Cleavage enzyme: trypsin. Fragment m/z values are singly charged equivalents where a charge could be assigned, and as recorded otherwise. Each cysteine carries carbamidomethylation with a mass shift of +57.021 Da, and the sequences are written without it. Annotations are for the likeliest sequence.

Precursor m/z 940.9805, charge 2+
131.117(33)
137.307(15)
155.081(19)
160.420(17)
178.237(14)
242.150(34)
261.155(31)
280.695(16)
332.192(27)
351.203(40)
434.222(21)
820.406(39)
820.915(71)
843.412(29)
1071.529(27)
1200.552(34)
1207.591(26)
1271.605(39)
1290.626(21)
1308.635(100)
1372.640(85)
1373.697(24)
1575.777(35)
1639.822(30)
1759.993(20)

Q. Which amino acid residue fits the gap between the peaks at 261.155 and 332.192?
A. The residue mass of alanine (A) is 71.037, which matches the gap of 71.037.

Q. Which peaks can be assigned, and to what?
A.
* 155.081 = int(GP)
* 242.150 = b(2)
* 261.155 = y(2)
* 332.192 = y(3)
* 820.406 = y(15)^2+
* 820.915 = y(15)^2+ M+1
* 843.412 = y(7)
* 1071.529 = y(9)
* 1200.552 = y(10)
* 1271.605 = y(11)
* 1372.640 = y(12)
* 1639.822 = y(15)

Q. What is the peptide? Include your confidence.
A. LQGPITAEEVNHM[Oxidation]LANK
Probability correct: 99%

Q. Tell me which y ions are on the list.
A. y2, y3, y7, y9, y10, y11, y12 and y15.

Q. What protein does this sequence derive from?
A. Glycerol-3-phosphate dehydrogenase [NAD(+)] (LOC118268149, A0A9R0D2Z8, Spodoptera frugiperda), residues 301 to 317 (other genes whose proteins hold it: 2).